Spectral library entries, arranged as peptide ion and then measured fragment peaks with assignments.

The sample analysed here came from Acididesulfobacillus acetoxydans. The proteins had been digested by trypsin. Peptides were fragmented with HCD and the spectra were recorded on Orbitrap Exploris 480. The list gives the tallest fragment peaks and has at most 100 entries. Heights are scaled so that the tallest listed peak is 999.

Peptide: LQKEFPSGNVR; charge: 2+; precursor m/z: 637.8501
100.608 29
110.071 24
129.103 705
131.118 217
136.076 25
141.102 25
147.113 31
169.099 25
175.120 79 y1
183.149 39
185.092 36 internal PS
200.140 29
213.087 53
214.155 38 a2
225.124 107 b2-NH3
226.119 48
233.134 35
239.150 62
240.135 109
242.151 317 b2
244.130 65
257.164 26 y2-NH3
268.165 21
301.187 23
312.193 36
341.182 68
365.217 27
370.243 41 b3
382.709 24
383.231 40
386.203 37 internal QKE
405.214 57 internal KEF
414.201 28
426.256 23
445.254 27 y4
446.236 21
451.898 40
481.280 39 b4-H2O
482.266 61 b4-NH3
499.291 190 b4
503.257 33
508.765 36 y9-NH3^2+
511.323 64
516.247 46
517.277 392 y9^2+
526.595 23
531.276 150
531.607 21
531.939 103
532.610 47
561.264 39
567.321 21
567.654 22
568.314 39
569.308 24
572.300 68 y10-H2O^2+
572.799 122 y10-NH3^2+
581.303 43 y10^2+
586.787 35
595.316 55
610.405 68
611.318 49
616.640 46
616.981 28
617.321 23
618.351 33
620.322 66
620.826 71
629.340 999 y6
629.831 64
632.358 41
646.359 89 b5
647.354 46
663.369 27
681.367 32
723.399 23
759.381 25 y7-NH3
764.409 32
776.410 561 y7
785.885 22
786.434 162
786.938 189
813.451 26
813.963 46
814.476 39
826.411 22
844.446 25
851.493 36
887.443 34 y8-H2O
888.459 37
893.440 46
905.453 551 y8
933.448 32
964.512 34
1033.548 509 y9
1044.528 29
1045.548 27
1061.551 331
1063.536 64
1189.629 26
Probability correct: 0.99

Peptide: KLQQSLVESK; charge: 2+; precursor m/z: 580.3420
101.072 62 Q immonium
101.108 63 a1
102.055 52 E immonium
110.072 25
129.066 69
129.103 623 y1-H2O
130.087 106 y1-NH3
145.097 90
147.100 26
147.114 267 y1
148.115 25 y1 isotope
155.082 49
171.113 23
173.092 90
175.119 67
182.093 24
186.124 121
188.790 23
193.098 140
197.165 39
200.104 54
201.086 27
212.139 25
214.120 58
216.134 76 y2-H2O
221.093 179
224.177 35 b2-H2O
228.172 26
234.146 314 y2
242.186 35 b2
246.183 231
258.146 23
274.190 39
286.140 25
307.141 96
315.202 50
335.085 30
335.137 999
343.199 129
345.176 83 y3-H2O
360.226 283
363.187 108 y3
370.246 38 b3
384.548 22
389.182 73
403.233 29
406.211 283
434.205 206
440.213 32
450.745 30 y8-H2O^2+
451.236 26 y8-NH3^2+
458.760 38
462.254 61 y4
463.268 28
464.212 55
472.222 23
494.275 79
523.286 42
529.792 30
531.282 34
535.292 24
540.286 35
541.271 26
545.273 98
550.293 51
550.787 29
562.300 30
563.290 120
564.300 26
571.326 54 precursor-H2O^2+
571.839 105
572.319 89
573.379 29
575.339 35 y5
618.319 78
662.361 68 y6
663.378 26
689.356 41
698.418 72 b6
701.359 40
702.344 25
719.369 56
773.401 46 y7-NH3
780.460 28 b7-NH3
786.407 24
790.429 74 y7
797.484 68 b7
832.391 117
900.478 31 y8-H2O
901.479 103 y8-NH3
902.466 30
916.515 33
918.496 127 y8
926.526 76 b8
927.530 78 b8 isotope
961.440 106
987.548 57
1013.553 41 b9
1014.529 45 y9-NH3
1031.577 132 y9
Probability correct: 0.99

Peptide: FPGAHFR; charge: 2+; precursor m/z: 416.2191
110.072 26 H immonium
112.089 16 R-NH3 immonium
120.081 355 F immonium
127.087 31 internal PG-CO
129.103 89
130.088 18
136.077 42
147.114 32
155.083 56 internal PG
157.098 17
158.095 16 y1-NH3
173.130 31
175.120 85 y1
183.150 95
185.093 36
185.166 90
199.181 17
211.146 42
213.161 28
217.134 80 a2
226.119 24 internal PGA
230.129 35
244.167 102
245.130 32 b2
265.648 36 y4^2+
266.128 14 internal GAH
267.644 32
274.188 14
280.169 24
282.180 16
294.158 110 y5^2+
298.178 19
312.181 28
322.189 52 y2
333.681 42
342.685 999 y6^2+
357.249 22
363.183 25 internal PGAH
399.206 20
459.250 92 y3
460.246 17
470.335 23
486.268 20
494.291 17
510.247 17 b5
517.794 30
518.306 22
521.275 21
530.288 98 y4
534.278 30
550.266 28
555.828 16
557.307 108
562.281 43
570.281 37 y5-NH3
583.423 18
587.216 12
587.308 649 y5
621.308 104
624.337 56
663.326 31
667.334 27 y6-NH3
670.391 46
684.361 280 y6
734.384 50
737.423 39
850.505 29
Probability correct: 0.99

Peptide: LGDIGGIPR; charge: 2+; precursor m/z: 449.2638
129.103 27
132.347 13
136.077 15
143.119 73 a2
171.113 115 b2
175.121 29 y1
183.115 13
192.778 13
196.124 13
201.124 125
214.157 32
255.146 113 y2-NH3
258.148 20 a3
272.173 86 y2
286.141 452 b3
343.165 30 internal GDIG
371.230 79
372.238 16
383.715 14 y8-H2O^2+
385.258 21 y3
442.206 18
442.279 128 y4
499.301 999 y5
603.317 15
612.384 294 y6
727.412 233 y7
735.374 19
758.134 15
766.426 23 y8-H2O
784.250 22
784.435 513 y8
794.413 13
Probability correct: 0.99

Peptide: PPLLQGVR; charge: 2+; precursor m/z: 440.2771
126.056 53
175.120 74 y1
176.190 18
183.150 155 internal PL-CO
185.315 19
195.114 31 b2
211.145 135 internal PL
280.744 22
308.199 40 b3
319.130 17
324.233 23
331.211 57 y3
391.703 13
391.750 593 y7^2+
421.283 33 b4
459.271 161 y4
486.194 20
572.355 426 y5
685.439 331 y6
765.451 26
782.306 21
782.492 999 y7
Probability correct: 0.99